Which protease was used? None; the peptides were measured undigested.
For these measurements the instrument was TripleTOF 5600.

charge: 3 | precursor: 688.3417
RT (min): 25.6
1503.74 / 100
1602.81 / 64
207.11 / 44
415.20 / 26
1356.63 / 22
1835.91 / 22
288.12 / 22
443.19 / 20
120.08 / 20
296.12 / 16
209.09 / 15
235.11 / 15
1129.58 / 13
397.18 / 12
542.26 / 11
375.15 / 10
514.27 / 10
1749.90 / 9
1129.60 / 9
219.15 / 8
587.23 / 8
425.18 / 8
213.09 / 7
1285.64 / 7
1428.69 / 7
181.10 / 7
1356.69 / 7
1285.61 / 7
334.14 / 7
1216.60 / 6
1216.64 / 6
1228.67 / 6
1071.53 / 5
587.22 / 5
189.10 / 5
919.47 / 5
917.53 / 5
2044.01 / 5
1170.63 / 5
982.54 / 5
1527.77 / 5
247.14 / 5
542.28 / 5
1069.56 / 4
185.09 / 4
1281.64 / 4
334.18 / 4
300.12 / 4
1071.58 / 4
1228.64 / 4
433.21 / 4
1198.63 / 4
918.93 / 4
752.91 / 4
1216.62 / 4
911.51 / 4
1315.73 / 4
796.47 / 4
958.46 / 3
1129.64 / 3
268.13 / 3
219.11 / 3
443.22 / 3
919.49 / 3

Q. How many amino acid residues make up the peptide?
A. The peptide has 19 residues.

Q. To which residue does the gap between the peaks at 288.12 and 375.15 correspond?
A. The step is 87.03; serine (S) has residue mass 87.03 and matches it.

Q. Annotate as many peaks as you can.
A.
y3 288.12
y4 375.15
y6 587.23
y9 958.46
y10 1071.53
y11 1170.63
y12 1285.64
y13 1356.69
y14 1503.74
y15 1602.81
y16 1749.90
b2-H2O 209.09
b3-H2O 296.12
b4-H2O 443.19
b5-H2O 542.26
internal PS 185.09
internal SF-CO 207.11
internal PD 213.09
internal FA 219.11
internal FV-CO 219.15
internal SF 235.11
internal FV 247.14
internal SPD 300.12
internal FAD 334.14
internal SFV 334.18
Imm-F 120.08

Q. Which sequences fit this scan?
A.
- EPSFVFADVIRKSPDSPDG - secure

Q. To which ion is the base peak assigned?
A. The annotation at m/z 1503.74 is y14, which stands for the last 14 residues (FADVIRKSPDSPDG), charge 1+.

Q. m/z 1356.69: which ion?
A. That's y13 at m/z 1356.69, in other words the last 13 residues (ADVIRKSPDSPDG), charge 1+.

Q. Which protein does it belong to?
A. Semaphorin-4D (SEMA4D, Q92854), residues 208 to 226.

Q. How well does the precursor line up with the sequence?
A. m/z (calc) = 688.3409; error = +1.2 ppm.